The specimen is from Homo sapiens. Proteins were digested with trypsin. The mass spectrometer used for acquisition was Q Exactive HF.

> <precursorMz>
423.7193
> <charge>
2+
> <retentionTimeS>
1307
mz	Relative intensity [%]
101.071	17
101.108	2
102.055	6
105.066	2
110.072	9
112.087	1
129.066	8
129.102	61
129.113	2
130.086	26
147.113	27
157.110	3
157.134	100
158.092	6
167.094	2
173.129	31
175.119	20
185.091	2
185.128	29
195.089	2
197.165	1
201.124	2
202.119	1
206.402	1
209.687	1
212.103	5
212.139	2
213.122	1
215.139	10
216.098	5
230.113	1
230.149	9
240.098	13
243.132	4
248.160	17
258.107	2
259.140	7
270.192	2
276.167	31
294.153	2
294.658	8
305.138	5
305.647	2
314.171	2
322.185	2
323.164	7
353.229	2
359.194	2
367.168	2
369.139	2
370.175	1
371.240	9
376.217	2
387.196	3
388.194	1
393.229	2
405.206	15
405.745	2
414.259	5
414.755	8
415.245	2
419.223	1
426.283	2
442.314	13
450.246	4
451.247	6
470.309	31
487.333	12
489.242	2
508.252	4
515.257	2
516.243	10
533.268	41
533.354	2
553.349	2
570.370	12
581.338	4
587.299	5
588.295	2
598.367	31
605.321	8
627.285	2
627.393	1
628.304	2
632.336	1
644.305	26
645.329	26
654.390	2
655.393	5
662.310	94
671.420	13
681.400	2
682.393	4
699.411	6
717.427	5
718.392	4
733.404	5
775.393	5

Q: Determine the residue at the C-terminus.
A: R, arginine.

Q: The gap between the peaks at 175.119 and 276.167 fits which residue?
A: The distance between the peaks is 101.048, which fits the residue mass of threonine (T), 101.048.

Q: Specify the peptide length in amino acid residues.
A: Length: 7 residues.

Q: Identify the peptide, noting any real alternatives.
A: ALEQETR, probability 0.99

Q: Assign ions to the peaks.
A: 175.119 is y1; 276.167 is y2; 405.206 is y3; 533.268 is y4; 662.310 is y5; 775.393 is y6; 185.128 is b2; 314.171 is b3; 157.110 is y1-18; 158.092 is y1-17; 259.140 is y2-17; 387.196 is y3-18; 515.257 is y4-18; 516.243 is y4-17; 644.305 is y5-18; 157.134 is a2; 215.139 is LE-28 internal; 230.113 is EQ-28 internal; 240.098 is EQ-18 internal; 243.132 is LE internal; 258.107 is EQ internal; 101.071 is Imm-Q; 102.055 is Imm-E; 112.087 is Imm-R-17; 129.113 is Imm-R

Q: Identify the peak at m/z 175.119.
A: Peak at m/z 175.119, assigned y1: the last residue (R), charge 1+.